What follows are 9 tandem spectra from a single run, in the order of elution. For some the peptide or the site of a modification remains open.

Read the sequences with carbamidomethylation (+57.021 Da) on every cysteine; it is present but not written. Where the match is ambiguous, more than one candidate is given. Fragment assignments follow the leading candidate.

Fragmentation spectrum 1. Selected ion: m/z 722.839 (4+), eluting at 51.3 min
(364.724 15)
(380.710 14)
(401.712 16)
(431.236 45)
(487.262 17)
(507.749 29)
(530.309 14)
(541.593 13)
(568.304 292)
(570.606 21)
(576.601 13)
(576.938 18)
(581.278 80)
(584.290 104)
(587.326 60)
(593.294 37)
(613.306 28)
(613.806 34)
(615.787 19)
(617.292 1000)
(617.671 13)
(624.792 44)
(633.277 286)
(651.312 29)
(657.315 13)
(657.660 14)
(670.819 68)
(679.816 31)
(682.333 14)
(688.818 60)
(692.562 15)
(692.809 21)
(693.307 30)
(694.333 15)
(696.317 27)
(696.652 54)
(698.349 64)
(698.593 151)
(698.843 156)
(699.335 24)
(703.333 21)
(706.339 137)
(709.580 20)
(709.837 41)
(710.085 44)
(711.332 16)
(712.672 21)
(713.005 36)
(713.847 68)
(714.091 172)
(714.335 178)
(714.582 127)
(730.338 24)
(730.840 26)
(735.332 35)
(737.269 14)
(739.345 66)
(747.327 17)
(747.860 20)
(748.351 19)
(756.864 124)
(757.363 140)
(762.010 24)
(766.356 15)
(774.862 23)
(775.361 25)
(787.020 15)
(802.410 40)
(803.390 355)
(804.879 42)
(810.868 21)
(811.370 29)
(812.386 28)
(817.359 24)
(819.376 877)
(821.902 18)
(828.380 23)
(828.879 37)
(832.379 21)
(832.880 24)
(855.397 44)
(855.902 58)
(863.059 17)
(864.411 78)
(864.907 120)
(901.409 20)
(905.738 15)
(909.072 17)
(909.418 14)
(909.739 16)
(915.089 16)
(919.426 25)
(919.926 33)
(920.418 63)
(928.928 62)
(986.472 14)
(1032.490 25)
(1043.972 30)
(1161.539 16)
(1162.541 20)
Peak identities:
431.236: y3 +QQR
530.309: y4 +V
587.326: y5 +G
802.410: y7 +SQ
401.712: y7++
613.306: y12++
670.819: y13++ +D
706.339: y14++ +A
756.864: y15++ +T
864.411: y17++ +SQ
576.601: y17+++
928.928: y18++ +E
657.315: y19+++ +L
735.332: b6
832.379: b7 +P
919.426: b8 +S
1032.490: b9 +L
1161.539: b10 +E
581.278: b10++
624.792: b11++ +S
688.818: b12++ +Q
739.345: b13++ +T
774.862: b14++ +A
1043.972: b20++
696.317: b20+++
787.020: b23+++ +SQG
698.349: y6-NH3
747.860: y15-H2O++
748.351: y15-NH3++
812.386: y16-NH3++
855.397: y17-H2O++
855.902: y17-NH3++
919.926: y18-H2O++
920.418: y18-NH3++
901.409: b8-H2O
507.749: b9-H2O++
615.787: b11-H2O++
679.816: b12-H2O++
730.338: b13-H2O++
730.840: b13-NH3++
766.356: b14-NH3++
576.938: y17+++ M+1
613.806: y12++ M+1
696.652: b20+++ M+1
757.363: y15++ M+1
775.361: b14++ M+1
864.907: y17++ M+1
1162.541: b10 M+1
Peptide call: KQEFSDPSLESQTADGTHGASQGVQQR (0.99)
Cleavages seen: 14 of 26 | Species: Mus musculus | Order not fixed by the main ion series: K1-D6, G16-A20, S21-Q22, Q25-R27

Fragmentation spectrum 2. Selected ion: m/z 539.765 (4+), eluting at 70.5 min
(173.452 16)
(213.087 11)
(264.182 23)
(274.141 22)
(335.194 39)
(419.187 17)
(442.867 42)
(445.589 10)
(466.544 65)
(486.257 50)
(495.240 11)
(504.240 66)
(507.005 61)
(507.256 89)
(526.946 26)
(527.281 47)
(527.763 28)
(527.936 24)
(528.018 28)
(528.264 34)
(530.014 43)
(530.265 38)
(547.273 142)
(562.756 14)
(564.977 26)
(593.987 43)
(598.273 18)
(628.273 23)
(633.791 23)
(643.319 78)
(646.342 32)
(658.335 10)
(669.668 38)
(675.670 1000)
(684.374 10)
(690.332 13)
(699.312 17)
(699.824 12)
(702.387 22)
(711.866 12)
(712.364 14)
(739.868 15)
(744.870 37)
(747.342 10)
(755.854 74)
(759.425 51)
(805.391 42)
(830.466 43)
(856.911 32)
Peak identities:
335.194: y3 +TSK
547.273: y5 +PD
274.141: y5++
646.342: y6 +V
759.425: y7 +L
830.466: y8 +A
856.911: y16++
643.319: y18+++ +SK
675.670: y19+++ +P
507.005: y19++++
628.273: b11++
419.187: b11+++
442.867: b12+++ +A
699.312: b13++ +A
466.544: b13+++
755.854: b14++ +L
504.240: b14+++
805.391: b15++ +V
747.342: b14-NH3++
213.087: internal-PD
507.256: y19++++ M+1
Peptide call: MPSKPGEDFEHAALVPDTSK (0.90)
Cleavages seen: 9 of 19 | Species: Mus musculus | Order not fixed by the main ion series: S3-K4, P5-H11, P16-D17, T18-K20

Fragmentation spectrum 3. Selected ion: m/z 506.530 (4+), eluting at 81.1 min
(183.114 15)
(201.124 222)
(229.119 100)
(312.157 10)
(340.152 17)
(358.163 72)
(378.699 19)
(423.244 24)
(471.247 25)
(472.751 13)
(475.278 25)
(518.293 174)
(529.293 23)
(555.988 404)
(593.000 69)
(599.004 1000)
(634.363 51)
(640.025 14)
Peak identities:
472.751: y8++
529.293: y9++ +L
634.363: y11++ +PI
423.244: y11+++
475.278: y12+++ +R
518.293: y13+++ +E
555.988: y14+++ +I
599.004: y15+++ +E
229.119: b2 +DL
358.163: b3 +E
471.247: b4 +I
378.699: b6++ +ER
340.152: b3-H2O
201.124: a2
Peptide call: DLEIERPILGQNDNRLK (0.90)
Cleavages seen: 7 of 16 | Species: Mus musculus | Order not fixed by the main ion series: D1-L2, P7-I8, G10-K17

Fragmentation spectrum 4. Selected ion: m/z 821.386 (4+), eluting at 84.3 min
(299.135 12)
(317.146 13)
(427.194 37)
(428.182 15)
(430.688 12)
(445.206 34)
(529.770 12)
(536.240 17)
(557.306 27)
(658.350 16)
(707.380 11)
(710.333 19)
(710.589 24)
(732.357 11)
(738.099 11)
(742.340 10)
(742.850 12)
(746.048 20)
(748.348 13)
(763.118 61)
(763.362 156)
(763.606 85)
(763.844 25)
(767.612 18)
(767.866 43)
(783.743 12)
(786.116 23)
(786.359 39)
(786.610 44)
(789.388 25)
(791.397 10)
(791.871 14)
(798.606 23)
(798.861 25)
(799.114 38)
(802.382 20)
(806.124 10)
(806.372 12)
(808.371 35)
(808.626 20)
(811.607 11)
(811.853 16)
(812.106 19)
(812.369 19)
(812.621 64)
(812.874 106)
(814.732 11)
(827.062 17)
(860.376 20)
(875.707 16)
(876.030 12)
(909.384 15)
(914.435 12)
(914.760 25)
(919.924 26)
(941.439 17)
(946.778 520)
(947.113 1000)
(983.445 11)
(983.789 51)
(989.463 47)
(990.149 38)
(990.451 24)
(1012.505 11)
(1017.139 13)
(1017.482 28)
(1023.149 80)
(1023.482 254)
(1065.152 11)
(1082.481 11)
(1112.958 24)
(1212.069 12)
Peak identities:
860.376: y8
430.688: y8++
536.240: y10++ +PN
919.924: y17++
827.062: y22+++
914.435: y24+++ +FD
946.778: y25+++ +P
989.463: y26+++ +Q
1023.149: y27+++ +T
767.612: y27++++
317.146: b3 +TNT
445.206: b4 +Q
1212.069: b21++
299.135: b3-H2O
427.194: b4-H2O
428.182: b4-NH3
806.372: b14-NH3++
767.866: y27++++ M+1
947.113: y25+++ M+1
1023.482: y27+++ M+1
Peptide call: TNTQPFDLQVYHPSRQPMAPNPCEANGGR (0.90)
Cleavages seen: 8 of 28 | Species: Mus musculus | Order not fixed by the main ion series: T1-N2, F6-D7, L8-H12, P13-A19, P20-N21, P22-R29

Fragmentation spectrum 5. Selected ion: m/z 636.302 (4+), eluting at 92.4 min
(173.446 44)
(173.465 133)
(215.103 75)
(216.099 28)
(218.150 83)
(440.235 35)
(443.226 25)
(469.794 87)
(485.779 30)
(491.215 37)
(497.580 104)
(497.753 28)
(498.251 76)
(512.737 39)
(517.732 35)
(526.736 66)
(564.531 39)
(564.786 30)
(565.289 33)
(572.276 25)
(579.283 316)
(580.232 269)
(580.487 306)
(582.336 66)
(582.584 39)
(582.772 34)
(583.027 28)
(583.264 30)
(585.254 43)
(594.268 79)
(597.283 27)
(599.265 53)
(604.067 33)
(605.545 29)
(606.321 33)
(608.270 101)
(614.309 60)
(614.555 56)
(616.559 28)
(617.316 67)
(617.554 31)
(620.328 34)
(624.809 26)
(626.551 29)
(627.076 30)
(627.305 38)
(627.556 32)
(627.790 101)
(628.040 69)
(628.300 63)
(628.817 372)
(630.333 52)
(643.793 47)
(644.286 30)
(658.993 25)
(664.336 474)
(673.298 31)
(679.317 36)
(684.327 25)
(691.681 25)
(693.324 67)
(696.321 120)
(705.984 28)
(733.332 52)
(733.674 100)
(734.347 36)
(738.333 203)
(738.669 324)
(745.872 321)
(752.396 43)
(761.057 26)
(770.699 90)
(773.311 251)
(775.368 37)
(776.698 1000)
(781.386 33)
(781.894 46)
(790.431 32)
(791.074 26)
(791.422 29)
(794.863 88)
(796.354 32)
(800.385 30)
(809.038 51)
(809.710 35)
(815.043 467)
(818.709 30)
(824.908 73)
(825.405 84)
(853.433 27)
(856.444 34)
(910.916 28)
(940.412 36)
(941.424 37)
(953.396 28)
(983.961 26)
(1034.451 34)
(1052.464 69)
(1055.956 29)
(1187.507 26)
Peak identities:
218.150: y2 +AK
440.235: y8++
497.753: y9++ +D
579.283: y10++ +Y
628.817: y11++ +V
664.336: y12++ +A
443.226: y12+++
745.872: y13++ +Y
497.580: y13+++
781.386: y14++ +A
824.908: y15++ +S
696.321: y19+++
776.698: y21+++ +LQ
815.043: y22+++ +D
215.103: b2 +VD
491.215: b9++
1052.464: b10 +A
526.736: b10++
608.270: b11++ +Y
643.793: b12++ +A
693.324: b13++ +V
983.961: b17++
1034.451: b10-H2O
517.732: b10-H2O++
599.265: b11-H2O++
781.894: y14++ M+1
825.405: y15++ M+1
Peptide call: VDLQDHGESAYAVYDRFSVGDAK (0.99)
Cleavages seen: 13 of 22 | Species: Mus musculus | Order not fixed by the main ion series: L3-Q4, D5-E8, R16-F17, S18-D21, A22-K23

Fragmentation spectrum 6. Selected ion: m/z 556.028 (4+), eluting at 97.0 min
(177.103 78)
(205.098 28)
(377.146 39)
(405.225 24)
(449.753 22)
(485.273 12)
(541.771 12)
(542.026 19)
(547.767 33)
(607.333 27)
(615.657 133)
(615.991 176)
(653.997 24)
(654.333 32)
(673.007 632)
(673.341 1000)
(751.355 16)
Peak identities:
449.753: y9++
485.273: y10++ +A
607.333: y12++ +PF
405.225: y12+++
615.657: y18+++
653.997: y19+++ +D
673.007: y20+++ +G
541.771: y21++++ +F
205.098: b2 +GF
377.146: b4 +GD
177.103: a2
542.026: y21++++ M+1
615.991: y18+++ M+1
654.333: y19+++ M+1
673.341: y20+++ M+1
Peptide call: GFGDPFSGKDPFAPSSSAKPPK (0.90)
Cleavages seen: 7 of 21 | Species: Mus musculus | Order not fixed by the main ion series: P5-D10, P11-F12, P14-K22

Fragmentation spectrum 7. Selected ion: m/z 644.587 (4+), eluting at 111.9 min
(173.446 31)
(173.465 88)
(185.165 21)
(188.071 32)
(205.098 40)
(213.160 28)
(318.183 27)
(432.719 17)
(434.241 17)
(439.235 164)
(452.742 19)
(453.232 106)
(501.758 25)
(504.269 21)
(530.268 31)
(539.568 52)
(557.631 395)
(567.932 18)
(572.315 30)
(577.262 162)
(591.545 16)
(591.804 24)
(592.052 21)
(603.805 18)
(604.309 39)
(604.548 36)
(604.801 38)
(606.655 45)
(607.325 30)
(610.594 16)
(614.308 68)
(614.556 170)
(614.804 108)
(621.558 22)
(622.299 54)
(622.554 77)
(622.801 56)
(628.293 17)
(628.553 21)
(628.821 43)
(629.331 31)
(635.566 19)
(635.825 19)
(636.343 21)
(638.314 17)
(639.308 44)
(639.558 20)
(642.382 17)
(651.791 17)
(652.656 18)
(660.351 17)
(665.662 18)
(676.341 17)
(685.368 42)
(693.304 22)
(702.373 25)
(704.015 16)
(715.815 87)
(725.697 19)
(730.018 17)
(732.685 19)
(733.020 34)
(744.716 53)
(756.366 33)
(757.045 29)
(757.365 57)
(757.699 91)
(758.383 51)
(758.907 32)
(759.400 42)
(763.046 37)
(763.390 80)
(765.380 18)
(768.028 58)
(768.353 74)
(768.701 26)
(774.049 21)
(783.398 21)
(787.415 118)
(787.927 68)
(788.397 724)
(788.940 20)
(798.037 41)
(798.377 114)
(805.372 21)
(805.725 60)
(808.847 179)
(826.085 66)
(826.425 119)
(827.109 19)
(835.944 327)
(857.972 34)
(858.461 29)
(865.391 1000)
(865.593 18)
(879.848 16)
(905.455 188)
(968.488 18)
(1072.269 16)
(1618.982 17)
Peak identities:
642.382: y6
628.821: y11++
685.368: y12++ +L
758.907: y13++ +F
787.415: y14++ +G
835.944: y15++ +P
557.631: y15+++
606.655: y16+++ +F
744.716: y19+++ +ERE
788.397: y20+++ +M
591.545: y20++++
826.085: y21+++ +L
213.160: b2 +VL
758.383: b6
905.455: b7 +F
453.232: b7++
501.758: b8++ +P
530.268: b9++ +G
603.805: b10++ +F
660.351: b11++ +L
185.165: a2
318.183: internal-GFL
826.425: y21+++ M+1
Peptide call: VLMEREFPGFLENQKDPLAVDK (0.90)
Cleavages seen: 10 of 21 | Species: Mus musculus | Order not fixed by the main ion series: E4-E6, E12-D16, P17-K22

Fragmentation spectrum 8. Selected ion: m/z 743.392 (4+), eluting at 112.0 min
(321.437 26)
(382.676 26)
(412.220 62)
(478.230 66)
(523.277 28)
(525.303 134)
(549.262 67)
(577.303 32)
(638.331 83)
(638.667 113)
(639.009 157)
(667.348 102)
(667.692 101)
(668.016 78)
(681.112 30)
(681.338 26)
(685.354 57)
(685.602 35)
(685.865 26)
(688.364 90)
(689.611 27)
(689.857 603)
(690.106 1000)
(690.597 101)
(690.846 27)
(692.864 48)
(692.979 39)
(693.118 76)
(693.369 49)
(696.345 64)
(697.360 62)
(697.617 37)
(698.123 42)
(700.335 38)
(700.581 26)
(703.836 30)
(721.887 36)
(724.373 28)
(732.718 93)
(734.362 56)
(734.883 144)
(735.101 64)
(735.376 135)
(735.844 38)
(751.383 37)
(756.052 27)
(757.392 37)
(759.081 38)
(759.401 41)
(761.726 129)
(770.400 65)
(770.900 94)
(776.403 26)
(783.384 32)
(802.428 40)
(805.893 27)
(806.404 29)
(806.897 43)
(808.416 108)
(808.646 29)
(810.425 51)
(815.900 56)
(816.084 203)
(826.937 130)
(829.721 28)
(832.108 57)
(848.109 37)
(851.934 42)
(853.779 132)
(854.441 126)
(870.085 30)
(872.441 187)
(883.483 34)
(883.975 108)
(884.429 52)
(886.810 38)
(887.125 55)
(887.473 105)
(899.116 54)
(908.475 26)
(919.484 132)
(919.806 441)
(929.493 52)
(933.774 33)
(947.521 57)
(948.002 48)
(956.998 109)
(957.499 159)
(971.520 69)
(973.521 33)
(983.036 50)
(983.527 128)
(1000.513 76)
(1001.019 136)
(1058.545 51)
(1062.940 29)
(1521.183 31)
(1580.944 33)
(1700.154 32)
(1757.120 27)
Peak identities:
478.230: y4
549.262: y5 +A
808.416: y14++
851.934: y15++ +S
908.475: y16++ +L
956.998: y17++ +P
638.331: y17+++
1000.513: y18++ +S
667.348: y18+++
732.718: y20+++ +PV
761.726: y21+++ +S
816.084: y22+++ +Y
853.779: y23+++ +L
886.810: y24+++ +V
929.493: y25+++ +Q
412.220: b4
525.303: b5 +L
688.364: b6 +Y
872.441: b8 +SP
971.520: b9 +V
1058.545: b10 +S
759.081: b21+++
751.383: y13-NH3++
948.002: y17-H2O++
757.392: b7-H2O
854.441: b8-H2O
638.667: y17+++ M+1
957.499: y17++ M+1
1001.019: y18++ M+1
Peptide call: SPQVLYSPVSPLSPHRLLDTSFASSER (0.99)
Cleavages seen: 15 of 26 | Species: Mus musculus | Order not fixed by the main ion series: S1-P2, P14-S21, S24-R27

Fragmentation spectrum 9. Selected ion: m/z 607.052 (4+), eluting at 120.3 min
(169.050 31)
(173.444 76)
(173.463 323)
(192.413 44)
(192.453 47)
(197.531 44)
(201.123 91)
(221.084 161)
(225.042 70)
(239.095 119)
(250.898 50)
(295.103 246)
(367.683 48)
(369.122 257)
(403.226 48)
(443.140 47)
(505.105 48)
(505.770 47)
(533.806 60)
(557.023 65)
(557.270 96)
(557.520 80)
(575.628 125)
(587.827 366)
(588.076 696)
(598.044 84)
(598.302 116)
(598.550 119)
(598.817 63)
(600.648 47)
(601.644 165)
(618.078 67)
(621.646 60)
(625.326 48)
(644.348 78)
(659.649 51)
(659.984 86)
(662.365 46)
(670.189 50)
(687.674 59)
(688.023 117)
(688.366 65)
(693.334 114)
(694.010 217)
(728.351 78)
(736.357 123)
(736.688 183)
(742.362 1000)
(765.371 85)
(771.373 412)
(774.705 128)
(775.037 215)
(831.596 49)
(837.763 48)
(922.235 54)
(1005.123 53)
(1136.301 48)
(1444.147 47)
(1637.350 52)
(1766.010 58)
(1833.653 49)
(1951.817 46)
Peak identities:
557.270: b4
771.373: b6 +DV
742.362: b12++
Peptide call: QWLEDVLRENEAGSCFIFLV (0.60); alternatively something unlisted (0.40)

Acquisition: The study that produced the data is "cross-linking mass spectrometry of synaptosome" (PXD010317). The sample under study is from Mus musculus. Cross-linking mass spectrometry with the MS-cleavable cross-linker DSSO was used to map protein-protein interactions and complex architecture in synaptosome and microsome fractions from mouse hippocampus and cerebellum. Each preparation was fractionated by strong cation exchange and the later, higher-charged fractions were analysed by LC-MS. The digestion used trypsin. The measurements used LTQ Orbitrap Elite as the mass spectrometer and CID for fragmentation.